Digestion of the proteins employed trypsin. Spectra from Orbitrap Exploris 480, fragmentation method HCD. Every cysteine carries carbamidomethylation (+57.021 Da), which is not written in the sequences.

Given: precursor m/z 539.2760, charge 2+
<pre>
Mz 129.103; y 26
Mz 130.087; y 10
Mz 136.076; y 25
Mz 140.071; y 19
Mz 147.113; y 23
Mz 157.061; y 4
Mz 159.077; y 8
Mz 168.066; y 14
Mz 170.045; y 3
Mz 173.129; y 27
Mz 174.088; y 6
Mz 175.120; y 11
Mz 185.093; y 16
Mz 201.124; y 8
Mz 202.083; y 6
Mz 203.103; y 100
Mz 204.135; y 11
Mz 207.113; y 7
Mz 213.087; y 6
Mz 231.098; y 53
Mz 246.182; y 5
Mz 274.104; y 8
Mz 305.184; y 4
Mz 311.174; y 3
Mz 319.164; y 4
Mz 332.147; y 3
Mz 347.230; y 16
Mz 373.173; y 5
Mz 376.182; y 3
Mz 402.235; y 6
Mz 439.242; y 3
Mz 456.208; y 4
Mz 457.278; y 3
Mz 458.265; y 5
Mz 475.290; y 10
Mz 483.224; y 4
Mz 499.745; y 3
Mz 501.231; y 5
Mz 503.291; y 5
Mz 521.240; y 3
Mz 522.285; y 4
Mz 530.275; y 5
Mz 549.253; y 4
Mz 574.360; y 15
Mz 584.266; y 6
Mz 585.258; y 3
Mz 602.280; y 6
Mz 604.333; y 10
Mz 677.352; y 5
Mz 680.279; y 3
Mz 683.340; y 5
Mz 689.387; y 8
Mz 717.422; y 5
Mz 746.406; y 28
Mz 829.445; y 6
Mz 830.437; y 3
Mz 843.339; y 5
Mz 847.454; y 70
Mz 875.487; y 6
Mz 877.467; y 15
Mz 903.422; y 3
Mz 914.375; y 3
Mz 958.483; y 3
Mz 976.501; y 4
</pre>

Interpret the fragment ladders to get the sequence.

The precursor has m/z 539.2760 and charge 2+, which gives a neutral mass of 1076.537 Da.

From a start of water plus a proton (19.018), the y ions read from the C-terminal end:
y1 147.113: +128.095 = K
y2 246.182: +99.069 = V
y3 347.230: +101.048 = T
y4 475.290: +128.060 = Q
y5 574.360: +99.070 = V
y6 689.387: +115.027 = D
y7 746.406: +57.019 = G
y8 847.454: +101.048 = T
y9 976.501: +129.047 = E
From the final y ion to the full peptide (MH+): 101.04 = T

With a proton (1.007) as the starting point, the b ladder from the N-terminus reads:
b2 231.098: +230.091 = a mass that would fit E + T, or M + V
b3 332.147: +101.049 = T

The peptide assignment is TETGDVQTVK, for which the calculated mass is 1076.535 Da.

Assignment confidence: very strong, 99%
Peak labels: 129.103 y1-H2O+, 130.087 y1-NH3+, 147.113 y1+, 159.077 int(TG), 173.129 int(TV-CO), 201.124 int(TV), 203.103 a2+, 213.087 b2-H2O+, 231.098 b2+, 246.182 y2+, 274.104 int(TGD), 332.147 b3+, 347.230 y3+, 373.173 int(TGDV), 457.278 y4-H2O+, 458.265 y4-NH3+, 475.290 y4+, 530.275 p-H2O++, 574.360 y5+, 585.258 b6-H2O+, 689.387 y6+, 746.406 y7+, 829.445 y8-H2O+, 847.454 y8+, 958.483 y9-H2O+, 976.501 y9+